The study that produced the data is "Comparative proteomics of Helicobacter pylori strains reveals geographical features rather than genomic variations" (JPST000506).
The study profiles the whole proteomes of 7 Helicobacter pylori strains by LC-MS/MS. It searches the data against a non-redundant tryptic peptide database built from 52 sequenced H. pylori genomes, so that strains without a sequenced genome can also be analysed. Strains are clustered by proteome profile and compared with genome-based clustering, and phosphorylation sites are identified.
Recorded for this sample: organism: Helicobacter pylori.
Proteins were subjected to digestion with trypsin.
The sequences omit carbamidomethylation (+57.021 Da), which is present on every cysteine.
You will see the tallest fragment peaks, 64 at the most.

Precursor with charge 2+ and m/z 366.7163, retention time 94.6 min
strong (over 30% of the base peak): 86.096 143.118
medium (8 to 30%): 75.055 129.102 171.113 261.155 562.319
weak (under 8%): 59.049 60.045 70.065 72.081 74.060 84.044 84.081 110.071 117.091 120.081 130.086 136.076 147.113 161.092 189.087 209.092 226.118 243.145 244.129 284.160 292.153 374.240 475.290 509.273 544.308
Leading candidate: GISTLNK
Estimated confidence: 99%
Elemental formula: C31H57N9O11 | Monoisotopic mass: 731.4178 Da | Backbone bonds with an ion: 5 of 6 | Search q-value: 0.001 | Observed mass: 731.418 Da | Order taken from the database: G1-I2
Ions assigned:
ion	m/z
immonium S	60.045
immonium T	74.060
immonium K-NH3	84.081
immonium L/I	86.096
y1-H2O	129.102
y1-NH3	130.086
a2	143.118
y1	147.113
int. ST-CO	161.092
b2	171.113
int. ST	189.087
y2-H2O	243.145
y2-NH3	244.129
y2	261.155
y3	374.240
y4	475.290
y5-H2O	544.308
y5	562.319